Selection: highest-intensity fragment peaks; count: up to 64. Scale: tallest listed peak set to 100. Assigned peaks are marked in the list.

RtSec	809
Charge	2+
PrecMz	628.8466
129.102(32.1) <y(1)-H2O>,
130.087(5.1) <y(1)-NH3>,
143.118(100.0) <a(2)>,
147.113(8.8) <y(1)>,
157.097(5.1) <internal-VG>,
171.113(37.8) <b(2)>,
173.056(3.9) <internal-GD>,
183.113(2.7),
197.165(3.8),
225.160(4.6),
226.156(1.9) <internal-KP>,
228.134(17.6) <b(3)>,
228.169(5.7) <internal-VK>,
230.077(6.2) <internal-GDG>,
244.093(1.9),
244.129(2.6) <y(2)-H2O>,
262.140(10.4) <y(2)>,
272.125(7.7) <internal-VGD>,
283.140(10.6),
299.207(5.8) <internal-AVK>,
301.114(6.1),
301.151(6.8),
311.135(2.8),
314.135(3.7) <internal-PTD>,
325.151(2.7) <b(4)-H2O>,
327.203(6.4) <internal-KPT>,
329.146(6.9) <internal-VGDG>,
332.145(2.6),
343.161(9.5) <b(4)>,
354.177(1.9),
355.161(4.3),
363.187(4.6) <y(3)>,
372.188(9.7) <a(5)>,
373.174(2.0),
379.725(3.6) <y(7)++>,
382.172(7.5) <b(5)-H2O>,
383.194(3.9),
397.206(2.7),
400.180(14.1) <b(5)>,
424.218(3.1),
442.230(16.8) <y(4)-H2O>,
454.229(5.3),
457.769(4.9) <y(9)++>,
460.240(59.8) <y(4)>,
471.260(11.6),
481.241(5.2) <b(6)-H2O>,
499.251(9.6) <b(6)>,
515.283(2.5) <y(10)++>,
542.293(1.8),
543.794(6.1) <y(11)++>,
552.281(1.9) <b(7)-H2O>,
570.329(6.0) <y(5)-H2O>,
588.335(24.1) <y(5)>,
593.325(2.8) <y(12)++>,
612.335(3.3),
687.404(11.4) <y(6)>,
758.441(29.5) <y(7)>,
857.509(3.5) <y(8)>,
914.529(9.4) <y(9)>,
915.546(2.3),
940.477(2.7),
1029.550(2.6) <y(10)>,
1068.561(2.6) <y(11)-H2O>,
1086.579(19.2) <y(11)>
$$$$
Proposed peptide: AVGDGVAVKPTDK
Estimated confidence: firm, 99%
Alternatives: none close
Mods: none | Precursor mass error: +1.1 ppm | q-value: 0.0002 | Residues the ladder does not order: none

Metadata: Digestion enzyme: trypsin. Fragmentation was carried out by HCD.